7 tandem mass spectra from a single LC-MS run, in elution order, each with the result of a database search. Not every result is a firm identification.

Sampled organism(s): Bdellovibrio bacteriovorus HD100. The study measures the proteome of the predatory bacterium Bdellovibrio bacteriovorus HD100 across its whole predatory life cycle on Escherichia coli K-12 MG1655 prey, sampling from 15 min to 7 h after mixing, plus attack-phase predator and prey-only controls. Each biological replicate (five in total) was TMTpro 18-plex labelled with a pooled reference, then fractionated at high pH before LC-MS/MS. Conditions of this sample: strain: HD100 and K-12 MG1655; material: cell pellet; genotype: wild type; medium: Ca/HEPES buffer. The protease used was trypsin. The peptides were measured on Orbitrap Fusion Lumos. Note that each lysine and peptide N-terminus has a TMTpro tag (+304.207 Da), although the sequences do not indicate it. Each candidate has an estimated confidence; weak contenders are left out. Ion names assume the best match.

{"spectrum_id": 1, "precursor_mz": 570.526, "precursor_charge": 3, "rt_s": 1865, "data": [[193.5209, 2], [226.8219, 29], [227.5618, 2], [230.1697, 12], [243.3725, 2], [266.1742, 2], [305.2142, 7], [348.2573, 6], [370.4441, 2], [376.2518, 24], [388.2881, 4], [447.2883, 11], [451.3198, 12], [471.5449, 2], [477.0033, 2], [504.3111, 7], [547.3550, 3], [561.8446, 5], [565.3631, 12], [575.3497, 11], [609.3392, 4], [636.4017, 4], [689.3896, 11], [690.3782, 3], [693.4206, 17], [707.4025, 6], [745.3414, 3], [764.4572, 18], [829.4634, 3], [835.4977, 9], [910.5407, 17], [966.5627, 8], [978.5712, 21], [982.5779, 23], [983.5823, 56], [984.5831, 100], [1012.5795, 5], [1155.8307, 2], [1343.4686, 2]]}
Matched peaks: no ion series assigned
Interpretation: none found

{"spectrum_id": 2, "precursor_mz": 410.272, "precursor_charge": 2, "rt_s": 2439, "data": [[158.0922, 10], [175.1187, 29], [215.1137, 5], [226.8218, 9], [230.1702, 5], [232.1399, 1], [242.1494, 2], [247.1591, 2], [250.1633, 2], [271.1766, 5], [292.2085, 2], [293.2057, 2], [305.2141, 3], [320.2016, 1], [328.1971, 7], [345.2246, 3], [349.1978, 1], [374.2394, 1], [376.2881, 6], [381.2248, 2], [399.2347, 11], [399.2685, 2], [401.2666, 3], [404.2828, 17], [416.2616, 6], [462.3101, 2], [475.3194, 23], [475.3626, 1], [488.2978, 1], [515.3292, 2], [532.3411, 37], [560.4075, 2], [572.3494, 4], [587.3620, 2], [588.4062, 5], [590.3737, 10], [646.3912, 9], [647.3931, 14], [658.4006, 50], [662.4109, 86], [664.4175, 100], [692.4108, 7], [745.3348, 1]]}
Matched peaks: no ion series assigned
Interpretation: no reliable match

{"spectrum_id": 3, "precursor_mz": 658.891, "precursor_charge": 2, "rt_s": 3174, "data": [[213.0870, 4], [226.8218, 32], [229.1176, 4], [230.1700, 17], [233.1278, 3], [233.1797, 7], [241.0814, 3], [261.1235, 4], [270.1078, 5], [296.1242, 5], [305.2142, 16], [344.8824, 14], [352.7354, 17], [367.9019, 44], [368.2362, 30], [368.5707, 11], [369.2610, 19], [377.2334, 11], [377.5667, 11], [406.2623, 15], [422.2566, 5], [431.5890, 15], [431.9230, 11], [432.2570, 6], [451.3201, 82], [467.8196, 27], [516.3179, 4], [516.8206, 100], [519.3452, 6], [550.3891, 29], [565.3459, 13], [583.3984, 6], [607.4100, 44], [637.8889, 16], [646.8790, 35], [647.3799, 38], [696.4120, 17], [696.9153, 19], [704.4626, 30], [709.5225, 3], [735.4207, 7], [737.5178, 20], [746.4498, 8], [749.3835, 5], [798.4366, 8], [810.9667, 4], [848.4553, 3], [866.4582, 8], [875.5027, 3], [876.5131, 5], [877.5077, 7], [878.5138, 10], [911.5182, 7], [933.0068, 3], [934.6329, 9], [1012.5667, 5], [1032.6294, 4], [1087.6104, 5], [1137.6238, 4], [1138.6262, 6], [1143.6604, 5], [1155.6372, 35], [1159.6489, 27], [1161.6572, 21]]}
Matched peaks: no ion series assigned
Interpretation: unidentified

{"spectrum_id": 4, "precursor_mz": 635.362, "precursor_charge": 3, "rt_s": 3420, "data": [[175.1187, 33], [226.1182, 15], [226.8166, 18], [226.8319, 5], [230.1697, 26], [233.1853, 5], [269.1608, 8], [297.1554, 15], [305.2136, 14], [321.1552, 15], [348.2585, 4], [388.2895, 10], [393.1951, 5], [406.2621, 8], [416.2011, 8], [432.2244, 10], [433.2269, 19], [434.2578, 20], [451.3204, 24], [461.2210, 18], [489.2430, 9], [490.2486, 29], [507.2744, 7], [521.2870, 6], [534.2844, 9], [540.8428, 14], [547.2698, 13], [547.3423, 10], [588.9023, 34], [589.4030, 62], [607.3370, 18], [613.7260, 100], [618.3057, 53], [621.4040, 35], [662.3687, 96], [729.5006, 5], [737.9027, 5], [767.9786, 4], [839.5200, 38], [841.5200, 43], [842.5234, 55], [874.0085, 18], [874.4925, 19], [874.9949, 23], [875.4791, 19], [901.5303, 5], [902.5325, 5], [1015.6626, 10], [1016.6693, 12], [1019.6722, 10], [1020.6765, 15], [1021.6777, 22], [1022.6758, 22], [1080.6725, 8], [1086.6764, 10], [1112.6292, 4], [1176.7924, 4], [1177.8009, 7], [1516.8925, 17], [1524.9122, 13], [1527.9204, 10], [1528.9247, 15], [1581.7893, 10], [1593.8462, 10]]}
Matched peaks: 175.1187 = y1, 305.2136 = intact tag, 406.2621 = b1, 521.2870 = b2, 540.8428 = y7^2, 737.9027 = b8^2, 1080.6725 = y7
Interpretation: TDSTDAFKVVGR
Probability: 65%
Other contenders: none

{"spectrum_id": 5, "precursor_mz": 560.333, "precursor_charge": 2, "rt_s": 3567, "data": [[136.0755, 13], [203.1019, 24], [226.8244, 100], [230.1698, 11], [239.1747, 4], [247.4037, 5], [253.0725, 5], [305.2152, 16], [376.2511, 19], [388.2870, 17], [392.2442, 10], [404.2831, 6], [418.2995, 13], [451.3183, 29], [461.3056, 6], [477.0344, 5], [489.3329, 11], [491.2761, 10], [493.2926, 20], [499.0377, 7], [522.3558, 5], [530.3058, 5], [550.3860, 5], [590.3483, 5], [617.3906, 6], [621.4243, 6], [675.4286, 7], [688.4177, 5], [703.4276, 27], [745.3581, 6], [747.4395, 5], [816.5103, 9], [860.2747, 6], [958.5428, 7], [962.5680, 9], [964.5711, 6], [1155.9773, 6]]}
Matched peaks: 203.1019 = y2, 305.2152 = intact tag, 392.2442 = b1, 493.2926 = b2, 590.3483 = b3, 675.4286 = a4, 703.4276 = b4, 816.5103 = b5
Interpretation: STPILTPS
Probability: 80%
Other contenders: none

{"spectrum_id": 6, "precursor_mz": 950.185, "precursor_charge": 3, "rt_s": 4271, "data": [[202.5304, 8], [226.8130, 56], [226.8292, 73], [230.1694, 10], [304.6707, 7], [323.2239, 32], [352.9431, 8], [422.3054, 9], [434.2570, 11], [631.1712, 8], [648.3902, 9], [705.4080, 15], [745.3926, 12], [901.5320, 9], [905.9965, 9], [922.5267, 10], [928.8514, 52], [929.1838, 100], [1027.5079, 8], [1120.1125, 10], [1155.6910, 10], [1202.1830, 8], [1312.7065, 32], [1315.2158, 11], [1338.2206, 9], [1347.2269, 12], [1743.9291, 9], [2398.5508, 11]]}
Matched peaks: no ion series assigned
Interpretation: no peptide assigned

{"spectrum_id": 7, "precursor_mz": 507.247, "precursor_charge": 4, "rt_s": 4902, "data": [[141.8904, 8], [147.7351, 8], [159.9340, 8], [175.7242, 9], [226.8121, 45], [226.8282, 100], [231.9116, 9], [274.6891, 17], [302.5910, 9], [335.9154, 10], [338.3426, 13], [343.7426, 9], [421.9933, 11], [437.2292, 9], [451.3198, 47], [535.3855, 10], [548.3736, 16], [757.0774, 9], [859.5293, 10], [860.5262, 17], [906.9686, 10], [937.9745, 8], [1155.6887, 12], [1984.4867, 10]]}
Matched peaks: no ion series assigned
Interpretation: unassigned